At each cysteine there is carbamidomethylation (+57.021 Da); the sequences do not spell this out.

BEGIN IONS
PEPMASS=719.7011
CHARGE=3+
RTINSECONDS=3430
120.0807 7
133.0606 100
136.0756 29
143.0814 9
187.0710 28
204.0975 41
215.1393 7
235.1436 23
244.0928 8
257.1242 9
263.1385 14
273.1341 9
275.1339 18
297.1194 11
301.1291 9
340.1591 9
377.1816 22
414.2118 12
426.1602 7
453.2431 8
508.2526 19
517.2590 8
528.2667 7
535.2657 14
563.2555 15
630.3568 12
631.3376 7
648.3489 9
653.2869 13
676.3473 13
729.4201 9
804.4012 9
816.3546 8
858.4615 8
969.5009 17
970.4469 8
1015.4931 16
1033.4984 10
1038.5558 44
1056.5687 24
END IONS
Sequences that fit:
- QANELD[Dehydrated]YATLPTEVVEQVR	very weak, 20%
- QANELDYATLPT[Dehydrated]EVVEQVR	very weak, 10%
- QANELDYAT[Dehydrated]LPTEVVEQVR	very weak, 5%
The site of the modification is ambiguous.
Peak assignments for the first candidate: 630.3568: y5 | 729.4201: y6 +V | 858.4615: y7 +E | 1056.5687: y9 +PT | 653.2869: b6 | 816.3546: b7 +Y | 1038.5558: y9-H2O | 297.1194: b3-NH3 | 426.1602: b4-NH3 | 136.0756: Imm-Y

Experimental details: Proteins were cut into peptides with trypsin. Acquired on Q Exactive with HCD.